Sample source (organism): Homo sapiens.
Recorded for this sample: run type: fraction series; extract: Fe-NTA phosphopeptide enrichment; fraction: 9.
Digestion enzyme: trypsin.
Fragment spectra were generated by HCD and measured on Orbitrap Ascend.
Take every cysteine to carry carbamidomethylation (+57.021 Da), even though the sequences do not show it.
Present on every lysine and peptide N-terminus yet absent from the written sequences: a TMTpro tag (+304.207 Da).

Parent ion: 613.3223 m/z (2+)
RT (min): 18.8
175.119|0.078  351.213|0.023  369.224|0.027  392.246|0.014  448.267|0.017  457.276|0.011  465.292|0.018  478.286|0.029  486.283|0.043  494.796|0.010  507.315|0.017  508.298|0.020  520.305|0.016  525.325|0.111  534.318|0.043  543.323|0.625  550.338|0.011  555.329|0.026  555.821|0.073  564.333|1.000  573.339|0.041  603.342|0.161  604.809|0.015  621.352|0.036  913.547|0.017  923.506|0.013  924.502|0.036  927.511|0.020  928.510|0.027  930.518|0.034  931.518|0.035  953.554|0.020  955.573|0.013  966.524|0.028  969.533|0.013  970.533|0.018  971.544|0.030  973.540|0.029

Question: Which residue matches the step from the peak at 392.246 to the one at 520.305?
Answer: Peak-to-peak difference 128.059; matches glutamine (Q), residue mass 128.059.

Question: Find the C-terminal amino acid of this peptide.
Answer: Arginine (R).

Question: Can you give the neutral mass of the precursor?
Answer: By the relation M = (m/z − 1.00728) × 2, M is 1224.630 Da.

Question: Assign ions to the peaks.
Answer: 175.119 [y1], 351.213 [int. PPR], 392.246 [b1], 507.315 [y4-H2O], 508.298 [y4-NH3], 520.305 [b2], 525.325 [y4], 564.333 [p-H3PO4²⁺], 603.342 [b3-H3PO4], 604.809 [p-NH3²⁺], 953.554 [b6-H3PO4]

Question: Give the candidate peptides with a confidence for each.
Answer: SQT[Phospho]PPRR - confident, 98%

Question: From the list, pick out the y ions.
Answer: y1 and y4.

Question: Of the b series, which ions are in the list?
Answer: b1 and b2.